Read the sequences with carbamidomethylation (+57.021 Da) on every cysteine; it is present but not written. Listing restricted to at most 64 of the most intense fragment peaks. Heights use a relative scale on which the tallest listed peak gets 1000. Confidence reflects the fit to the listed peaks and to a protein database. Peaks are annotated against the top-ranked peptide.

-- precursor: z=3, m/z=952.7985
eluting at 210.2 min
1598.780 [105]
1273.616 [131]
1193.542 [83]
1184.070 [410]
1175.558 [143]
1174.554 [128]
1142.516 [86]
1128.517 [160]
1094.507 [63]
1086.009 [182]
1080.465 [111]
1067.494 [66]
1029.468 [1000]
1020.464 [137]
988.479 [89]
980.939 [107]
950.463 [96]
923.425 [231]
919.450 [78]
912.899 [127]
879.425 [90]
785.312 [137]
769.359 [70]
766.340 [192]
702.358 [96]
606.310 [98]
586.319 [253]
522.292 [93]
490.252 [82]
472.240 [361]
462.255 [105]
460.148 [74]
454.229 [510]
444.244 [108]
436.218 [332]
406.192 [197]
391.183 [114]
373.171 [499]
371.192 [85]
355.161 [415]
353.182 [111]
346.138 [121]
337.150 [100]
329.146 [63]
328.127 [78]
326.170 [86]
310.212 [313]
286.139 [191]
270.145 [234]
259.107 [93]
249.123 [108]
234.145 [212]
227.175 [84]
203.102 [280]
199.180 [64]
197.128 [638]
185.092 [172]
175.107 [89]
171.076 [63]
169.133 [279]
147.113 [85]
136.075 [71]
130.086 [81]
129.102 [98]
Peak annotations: y1 at 147.113, y2 at 234.145, y4 at 406.192, y6 at 606.310, y7 at 766.340, y8 at 879.425, y9 at 950.463, y11 at 1174.554, y12 at 1273.616, y15 at 1598.780, y17++ at 923.425, y18++ at 980.939, y19++ at 1029.468, y20++ at 1086.009, y22++ at 1184.070, b2 at 203.102, b4 at 391.183, b5 at 490.252, y1-H2O at 129.102, y1-NH3 at 130.086, y19-H2O++ at 1020.464, y22-NH3++ at 1175.558, b2-H2O at 185.092, b3-H2O at 286.139, b4-H2O at 373.171, b5-H2O at 472.240, a2 at 175.107, a5 at 462.255, VP-CO internal at 169.133, VP internal at 197.128, PVL internal at 310.212, LPN[Deamidated] internal at 326.170, PN[Deamidated]SC internal at 460.148, PVLPN[Deamidated] internal at 522.292
Best candidate: TTTSVPVLPN[Deamidated]SCPLDVSHAICSIGDSK
Confidence: 99%
Also possible: none
Modifications: deamidation on N10 | Theoretical neutral mass: 2855.3681 Da | Error: +1.9 ppm | Bond coverage: 17 of 26 | Taxon: Homo sapiens

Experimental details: Sample source (organism): Homo sapiens. The sample: material: ejaculated spermatozoa. Digestion enzyme: trypsin. Fragmented by HCD.